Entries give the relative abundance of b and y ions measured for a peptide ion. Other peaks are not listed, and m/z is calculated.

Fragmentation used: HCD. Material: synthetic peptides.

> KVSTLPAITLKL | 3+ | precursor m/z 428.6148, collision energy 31
mz:132.1019 int:13 y_1
mz:187.1441 int:12 y_3 2+
mz:228.1707 int:4 b_2
mz:237.6679 int:3 y_4 2+
mz:260.1969 int:66 y_2
mz:294.2100 int:4 y_5 2+
mz:313.6972 int:7 b_6 2+
mz:315.2027 int:4 b_3
mz:349.2158 int:1 b_7 2+
mz:373.2809 int:20 y_3
mz:378.2549 int:61 y_7 2+
mz:416.2504 int:33 b_4
mz:474.3286 int:53 y_4
mz:529.3344 int:100 b_5
mz:587.4127 int:36 y_5
mz:626.3872 int:1 b_6
mz:658.4498 int:26 y_6
mz:697.4243 int:40 b_7
mz:755.5026 int:22 y_7
mz:810.5084 int:2 b_8

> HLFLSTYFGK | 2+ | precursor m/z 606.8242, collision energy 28
mz:147.1128 int:7 y_1
mz:204.1343 int:22 y_2
mz:251.1503 int:100 b_2
mz:351.2027 int:19 y_3
mz:398.2187 int:12 b_3
mz:511.3027 int:7 b_4
mz:514.2660 int:7 y_4
mz:598.3348 int:13 b_5
mz:615.3137 int:5 y_5
mz:699.3824 int:4 b_6
mz:702.3457 int:14 y_6
mz:815.4298 int:17 y_7
mz:862.4457 int:8 b_7
mz:962.4982 int:81 y_8
mz:1009.5142 int:5 b_8
mz:1066.5356 int:2 b_9
mz:1075.5823 int:23 y_9

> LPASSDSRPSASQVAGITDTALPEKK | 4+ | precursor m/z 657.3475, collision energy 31
mz:147.1128 int:17 y_1
mz:211.1441 int:21 b_2
mz:251.1552 int:4 y_4 2+
mz:275.2078 int:30 y_2
mz:282.1812 int:7 b_3
mz:369.2133 int:4 b_4
mz:393.7396 int:9 y_7 2+
mz:404.2504 int:3 y_3
mz:451.2531 int:4 y_8 2+
mz:501.3031 int:100 y_4
mz:501.7769 int:23 y_9 2+
mz:535.2673 int:7 b_11 2+
mz:558.3190 int:7 y_10 2+
mz:571.2722 int:10 b_6
mz:578.7833 int:10 b_12 2+
mz:614.3872 int:27 y_5
mz:622.3483 int:10 y_12 2+
mz:642.8126 int:64 b_13 2+
mz:658.3043 int:3 b_7
mz:685.4243 int:24 y_6
mz:686.0393 int:9 y_20 3+
mz:692.3468 int:41 b_14 2+
mz:724.3816 int:3 y_21 3+
mz:727.8654 int:20 b_15 2+
mz:753.3923 int:4 y_22 3+
mz:756.3761 int:61 b_16 2+
mz:782.4030 int:11 y_23 3+
mz:786.4720 int:27 y_7
mz:806.0820 int:10 y_24 3+
mz:812.9181 int:6 b_17 2+
mz:814.4053 int:7 b_8
mz:838.4329 int:13 y_25 3+
mz:863.4420 int:3 b_18 2+
mz:901.4989 int:39 y_8
mz:906.9887 int:3 y_18 2+
mz:920.9554 int:4 b_19 2+
mz:998.4902 int:3 b_10
mz:1002.5466 int:61 y_9
mz:1115.6306 int:6 y_10
mz:1156.5593 int:3 b_12
mz:1172.6521 int:21 y_11
mz:1243.6892 int:11 y_12
mz:1454.7234 int:3 b_15
mz:1511.7449 int:3 b_16